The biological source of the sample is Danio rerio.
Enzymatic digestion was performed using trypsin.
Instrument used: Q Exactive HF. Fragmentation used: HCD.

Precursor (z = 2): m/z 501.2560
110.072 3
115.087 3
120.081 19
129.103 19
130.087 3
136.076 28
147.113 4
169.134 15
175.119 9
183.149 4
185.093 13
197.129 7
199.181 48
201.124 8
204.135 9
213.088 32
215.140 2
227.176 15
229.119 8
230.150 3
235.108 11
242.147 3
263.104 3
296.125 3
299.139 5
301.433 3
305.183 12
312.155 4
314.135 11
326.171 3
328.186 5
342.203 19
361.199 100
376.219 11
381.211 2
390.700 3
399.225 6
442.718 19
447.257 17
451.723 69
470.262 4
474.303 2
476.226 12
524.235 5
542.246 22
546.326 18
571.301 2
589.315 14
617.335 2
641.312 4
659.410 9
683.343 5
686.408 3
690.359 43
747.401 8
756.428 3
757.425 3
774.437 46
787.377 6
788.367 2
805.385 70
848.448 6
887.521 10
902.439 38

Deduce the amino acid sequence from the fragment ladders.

The precursor's neutral mass is 1000.497 Da, given m/z 501.2560 and charge 2+.

The y series goes from the C-terminus, and its starting value is water plus a proton (19.018):
y1 175.119: +156.101 = R
y2 361.199: +186.080 = W
y3 476.226: +115.027 = D
y4 589.315: +113.089 = L/I
y5 690.359: +101.044 = T
y6 805.385: +115.026 = D
y7 902.439: +97.054 = P
Difference between MH+ and the last y ion: 99.07 = V

b series, read from the N-terminus, beginning at a proton (1.007):
b2 197.129: +196.122 = perhaps P + V (order unknown)
b3 312.155: +115.026 = D
b ion 641.312: +329.157 = an unassigned stretch
How far from the last b ion to MH+ minus water? 342.18 = perhaps R + W (order unknown)

The match is the peptide VPDTLDWR. Its calculated mass is 1000.498 Da. These steps cannot tell L from I.

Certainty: high, 99%
Matched peaks:
169.134 → a2
175.119 → y1
185.093 → internal-PD-CO
197.129 → b2
201.124 → internal-LD-CO
213.088 → internal-PD
215.140 → internal-TL
229.119 → internal-LD
296.125 → internal-PDT-H2O
312.155 → b3
314.135 → internal-PDT
361.199 → y2
442.718 → y7-H2O^2
451.723 → y7^2
476.226 → y3
542.246 → internal-PDTLD
571.301 → y4-H2O
589.315 → y4
641.312 → b6
690.359 → y5
787.377 → y6-H2O
788.367 → y6-NH3
805.385 → y6
902.439 → y7